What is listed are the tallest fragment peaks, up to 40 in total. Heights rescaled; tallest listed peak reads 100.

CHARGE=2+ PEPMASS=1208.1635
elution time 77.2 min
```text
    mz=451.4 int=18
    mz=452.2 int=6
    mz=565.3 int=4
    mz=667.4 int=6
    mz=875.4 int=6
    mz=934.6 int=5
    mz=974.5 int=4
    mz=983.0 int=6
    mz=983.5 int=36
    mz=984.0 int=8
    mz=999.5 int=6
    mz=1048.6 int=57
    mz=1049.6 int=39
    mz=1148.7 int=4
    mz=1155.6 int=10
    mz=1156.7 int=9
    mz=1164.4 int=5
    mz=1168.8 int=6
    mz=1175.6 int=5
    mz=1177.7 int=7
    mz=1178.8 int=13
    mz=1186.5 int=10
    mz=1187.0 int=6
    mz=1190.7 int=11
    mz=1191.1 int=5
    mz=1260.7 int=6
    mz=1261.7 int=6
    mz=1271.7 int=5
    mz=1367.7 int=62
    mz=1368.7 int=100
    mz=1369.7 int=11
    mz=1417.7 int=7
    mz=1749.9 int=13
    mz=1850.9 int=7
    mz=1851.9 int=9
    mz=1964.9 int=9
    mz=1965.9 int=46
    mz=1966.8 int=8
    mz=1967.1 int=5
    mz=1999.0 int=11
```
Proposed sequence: (+304.21)-LFFGTERPDGGPAVTDK(+304.21)
Probability correct: 0.90
Next best: none in contention
Formula: C97[13C]14H173N23[15N]4O32
Explained intensity: 47%
Ion assignments: y1 = 451.4, y1 M+1 = 452.2, b2 = 565.3, y3 = 667.4, y6 = 934.6, y7-NH3 = 974.5, b16^2+ = 983.5, b6 = 999.5, y8 = 1048.6, y8 M+1 = 1049.6, b7 = 1155.6, y10 = 1260.7, b9 = 1367.7, y15 = 1850.9, y15 M+1 = 1851.9, b16 = 1964.9

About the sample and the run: This sample is of Streptomyces formicae origin. Proteolysis was carried out with trypsin. The spectra come from Orbitrap Eclipse, and fragmentation was by CID. Fragment tolerance: 0.5 m/z.